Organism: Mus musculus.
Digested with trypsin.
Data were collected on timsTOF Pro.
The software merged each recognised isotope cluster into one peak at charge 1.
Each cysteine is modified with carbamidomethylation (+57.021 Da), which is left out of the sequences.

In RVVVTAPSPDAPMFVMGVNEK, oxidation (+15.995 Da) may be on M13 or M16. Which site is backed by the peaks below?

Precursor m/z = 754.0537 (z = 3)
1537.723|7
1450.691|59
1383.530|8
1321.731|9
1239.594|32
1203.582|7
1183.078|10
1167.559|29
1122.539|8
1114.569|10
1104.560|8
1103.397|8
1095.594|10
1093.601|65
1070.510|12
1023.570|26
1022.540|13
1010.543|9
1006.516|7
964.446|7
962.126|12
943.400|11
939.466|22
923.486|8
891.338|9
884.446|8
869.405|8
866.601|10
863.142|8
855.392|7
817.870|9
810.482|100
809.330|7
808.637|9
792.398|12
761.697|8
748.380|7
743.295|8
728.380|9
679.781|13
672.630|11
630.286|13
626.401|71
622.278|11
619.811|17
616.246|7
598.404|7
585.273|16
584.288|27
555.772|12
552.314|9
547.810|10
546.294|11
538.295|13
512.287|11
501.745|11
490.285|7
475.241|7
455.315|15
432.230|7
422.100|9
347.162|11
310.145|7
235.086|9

y6²⁺ at 347.162, y7 at 792.398 and y8 at 939.466: consistent with M16, not with M13. The modification is on M16: RVVVTAPSPDAPMFVM(ox)GVNEK.

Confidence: 0.99
Explained peaks:
- 810.482: b8
- 626.401: b6
- 1093.601: b11
- 1450.691: y13
- 1167.559: y10
- 584.288: y10²⁺
- 939.466: y8
- 619.811: y11²⁺
- 538.295: b11-H2O²⁺
- 1070.510: y9
- 792.398: y7
- 622.278: int. PMFVM(ox)
- 546.294: y5
- 347.162: y6²⁺
- 817.870: y15²⁺
- 748.380: p-NH3³⁺
- 1006.516: y9-CH4SO
- 1537.723: y14
- 598.404: a6
- 475.241: int. PMFV